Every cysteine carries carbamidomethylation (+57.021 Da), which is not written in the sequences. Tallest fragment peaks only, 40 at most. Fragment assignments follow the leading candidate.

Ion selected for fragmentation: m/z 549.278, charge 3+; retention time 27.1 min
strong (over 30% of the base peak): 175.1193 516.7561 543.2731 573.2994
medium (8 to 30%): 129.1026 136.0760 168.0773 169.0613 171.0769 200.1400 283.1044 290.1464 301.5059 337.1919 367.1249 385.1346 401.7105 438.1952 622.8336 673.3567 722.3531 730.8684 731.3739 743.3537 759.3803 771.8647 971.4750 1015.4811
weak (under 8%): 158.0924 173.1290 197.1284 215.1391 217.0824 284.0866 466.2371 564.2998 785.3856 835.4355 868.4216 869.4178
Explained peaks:
175.1193: y1+ +R
290.1464: y2+ +D
337.1919: y5++ +QVR
401.7105: y6++ +E
466.2371: y7++ +E
516.7561: y8++ +T
573.2994: y9++ +L
622.8336: y10++ +V
673.3567: y11++ +T
730.8684: y12++ +D
759.3803: y13++ +G
785.3856: y6-NH3+
1015.4811: y8-NH3+
564.2998: y9-H2O++
722.3531: y12-NH3++
168.0773: b2-H2O+
169.0613: b2-NH3+
283.1044: b3-H2O+
284.0866: b3-NH3+
385.1346: b4-NH3+
158.0924: a2+
543.2731: parent-H2O+++
197.1284: internal-LT-H2O
215.1391: internal-LT
217.0824: internal-DT
731.3739: y12++ isotope
Sequence: QGDTVLTEEQVRDR
ID confidence: 0.99
Modifications: none | Molecular formula: C66H112N22O27 | Calculated mass: 1644.8067 Da | Backbone bonds with an ion: 11 of 13 | Order taken from the database: Q10-R12

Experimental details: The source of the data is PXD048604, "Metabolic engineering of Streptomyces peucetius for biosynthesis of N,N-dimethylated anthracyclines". The material is from Streptomyces peucetius subsp. caesius. The digesting enzyme was trypsin. Data were collected with HCD fragmentation on Q Exactive HF.